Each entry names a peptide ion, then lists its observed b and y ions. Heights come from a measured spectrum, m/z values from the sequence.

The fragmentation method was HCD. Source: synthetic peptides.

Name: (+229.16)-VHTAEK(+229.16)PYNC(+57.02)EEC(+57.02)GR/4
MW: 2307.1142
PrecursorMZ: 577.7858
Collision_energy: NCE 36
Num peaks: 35
175.119 7 y(1)
232.140 8 y(2)
233.652 24 b(2)^2
284.176 37 b(3)^2
319.695 14 b(4)^2
329.239 27 b(1)
375.566 47 b(6)^3
384.216 19 b(5)^2
392.171 25 y(3)
405.647 4 y(6)^2
407.917 10 b(7)^3
462.271 7 b(8)^3
466.298 38 b(2)
500.285 7 b(9)^3
521.214 44 y(4)
553.629 3 b(10)^3
562.845 100 b(6)^2
567.345 5 b(3)
592.727 10 y(9)^2
611.371 2 b(7)^2
638.382 4 b(4)
650.256 31 y(5)
692.903 10 b(8)^2
712.008 1 b(14)^3
749.925 16 b(9)^2
767.425 9 b(5)
771.356 17 y(10)^2
810.287 37 y(6)
835.877 17 y(11)^2
871.395 15 y(12)^2
894.461 1 b(11)^2
921.919 5 y(13)^2
924.330 35 y(7)
1087.393 15 y(8)
1184.446 28 y(9)

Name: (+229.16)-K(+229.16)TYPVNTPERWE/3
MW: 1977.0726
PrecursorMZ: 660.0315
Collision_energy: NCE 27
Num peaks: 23
148.060 2 y(1)
294.218 8 b(1)^2
334.140 3 y(2)
344.742 17 b(2)^2
358.672 3 y(5)^2
426.273 100 b(3)^2
474.800 6 b(4)^2
490.241 10 y(3)
524.334 35 b(5)^2
564.278 5 y(9)^2
581.355 24 b(6)^2
587.428 4 b(1)
631.879 31 b(7)^2
645.809 2 y(10)^2
688.476 2 b(2)
716.336 20 y(5)
744.927 10 b(9)^2
817.384 8 y(6)
851.539 8 b(3)
931.427 16 y(7)
1030.495 3 y(8)
1127.548 31 y(9)
1290.611 2 y(10)

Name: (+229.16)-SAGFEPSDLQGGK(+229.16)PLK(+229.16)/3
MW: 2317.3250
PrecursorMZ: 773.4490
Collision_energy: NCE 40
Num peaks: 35
317.202 33 b(1)
376.276 51 y(1)
388.239 25 b(2)
445.261 32 b(3)
489.360 10 y(2)
500.850 6 y(5)^2
529.360 18 y(6)^2
586.413 100 y(3)
592.329 42 b(4)
649.932 31 y(8)^2
707.445 4 y(9)^2
721.372 95 b(5)
750.961 2 y(10)^2
799.488 37 y(11)^2
818.425 4 b(6)
864.009 5 y(12)^2
866.967 15 b(13)^2
905.457 5 b(7)
915.494 2 b(14)^2
937.543 2 y(13)^2
943.670 5 y(4)
966.054 5 y(14)^2
972.036 3 b(15)^2
1000.692 6 y(5)
1001.572 2 y(15)^2
1020.484 61 b(8)
1057.713 26 y(6)
1133.568 9 b(9)
1185.772 6 y(7)
1261.626 11 b(10)
1298.856 4 y(8)
1318.648 5 b(11)
1375.669 5 b(12)
1500.915 2 y(10)
1597.968 6 y(11)

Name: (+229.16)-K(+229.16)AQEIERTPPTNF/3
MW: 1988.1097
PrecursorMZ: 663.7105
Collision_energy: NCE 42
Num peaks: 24
166.086 23 y(1)
280.129 14 y(2)
294.218 26 b(1)^2
329.736 17 b(2)^2
381.177 3 y(3)
393.766 34 b(3)^2
458.287 100 b(4)^2
478.230 15 y(4)
514.829 46 b(5)^2
575.282 65 y(5)
579.350 56 b(6)^2
587.428 12 b(1)
657.401 13 b(7)^2
707.925 3 b(8)^2
786.524 5 b(3)
832.431 8 y(7)
915.566 9 b(4)
961.474 5 y(8)
1028.651 3 b(5)
1074.558 9 y(9)
1157.693 8 b(6)
1203.600 5 y(10)
1331.659 3 y(11)
1402.696 8 y(12)